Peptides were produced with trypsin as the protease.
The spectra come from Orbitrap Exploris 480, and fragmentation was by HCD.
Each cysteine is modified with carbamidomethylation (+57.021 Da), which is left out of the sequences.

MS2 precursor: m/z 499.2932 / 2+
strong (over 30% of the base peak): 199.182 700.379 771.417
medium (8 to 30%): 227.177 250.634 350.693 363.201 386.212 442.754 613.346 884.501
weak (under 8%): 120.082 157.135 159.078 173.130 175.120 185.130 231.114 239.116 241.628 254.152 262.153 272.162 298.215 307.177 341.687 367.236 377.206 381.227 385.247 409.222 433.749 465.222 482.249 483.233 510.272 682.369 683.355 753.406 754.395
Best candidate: LLASLHTSR
Match confidence: firm
Modifications: none
Precursor mass error: +0.2 ppm
Bonds covered: 8 of 8
Precursor neutral mass: 996.572 Da
Stretches of unproven order: none
Ion assignments:
157.135  int LA-CO
159.078  int AS
175.120  y1
185.130  int LA
199.182  a2
227.177  b2
239.116  int HT
241.628  y4-H2O^2+
250.634  y4^2+
254.152  int LAS-H2O
262.153  y2
272.162  int LAS
298.215  b3
307.177  y5^2+
341.687  y6-H2O^2+
350.693  y6^2+
363.201  y3
367.236  b4-H2O
377.206  y7-H2O^2+
385.247  b4
386.212  y7^2+
409.222  int ASLH
433.749  y8-H2O^2+
442.754  y8^2+
482.249  y4-H2O
483.233  y4-NH3
613.346  y5
682.369  y6-H2O
683.355  y6-NH3
700.379  y6
753.406  y7-H2O
754.395  y7-NH3
771.417  y7
884.501  y8